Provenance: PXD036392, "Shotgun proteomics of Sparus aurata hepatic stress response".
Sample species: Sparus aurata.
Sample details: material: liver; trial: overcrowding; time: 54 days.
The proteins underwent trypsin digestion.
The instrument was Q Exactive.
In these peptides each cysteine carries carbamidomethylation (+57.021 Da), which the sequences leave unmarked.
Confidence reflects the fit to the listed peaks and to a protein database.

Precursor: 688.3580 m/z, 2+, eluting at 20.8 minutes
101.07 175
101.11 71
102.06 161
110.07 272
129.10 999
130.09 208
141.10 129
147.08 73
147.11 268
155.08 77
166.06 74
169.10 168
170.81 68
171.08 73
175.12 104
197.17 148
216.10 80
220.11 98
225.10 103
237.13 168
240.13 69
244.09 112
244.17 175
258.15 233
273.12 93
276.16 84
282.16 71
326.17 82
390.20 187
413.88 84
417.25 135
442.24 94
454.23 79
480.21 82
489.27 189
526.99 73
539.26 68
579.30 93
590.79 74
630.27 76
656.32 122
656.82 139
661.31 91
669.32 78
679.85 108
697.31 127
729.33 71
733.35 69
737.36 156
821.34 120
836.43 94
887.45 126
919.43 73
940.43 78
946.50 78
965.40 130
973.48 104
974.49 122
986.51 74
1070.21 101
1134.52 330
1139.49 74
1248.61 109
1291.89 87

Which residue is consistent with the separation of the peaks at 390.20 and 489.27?
The gap comes to 99.07. The residue that fits is valine (V), residue mass 99.07.

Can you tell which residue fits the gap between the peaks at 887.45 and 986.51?
Delta = 99.06; match: valine (V) (residue mass 99.07).

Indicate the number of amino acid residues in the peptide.
The peptide has 13 residues.

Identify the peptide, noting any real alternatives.
KIGGTSDVEVNEK
Probability correct: 99%

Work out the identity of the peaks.
a1 = 101.11, E immonium = 102.06, y1-18 = 129.10, y1-17 = 130.09, y1 = 147.11, GGT internal = 216.10, y2-18 = 258.15, y2 = 276.16, y3 = 390.20, y4 = 489.27, y10^2 = 539.26, precursor-17^2 = 679.85, b9 = 887.45, y8 = 919.43, b10 = 986.51, y11 = 1134.52

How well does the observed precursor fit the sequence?
Theory gives m/z 688.3568; the error is then +1.7 ppm.

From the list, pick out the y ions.
y1, y2, y3, y4, y8, y10 and y11.

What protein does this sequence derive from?
60 kDa heat shock protein, mitochondrial (HSPD1, A0A671YK64), residues 405 to 417 (not unique: other genes encoding it, 1).

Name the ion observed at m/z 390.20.
The ion observed at m/z 390.20 is y3. It represents the last 3 residues (NEK), charge 1+.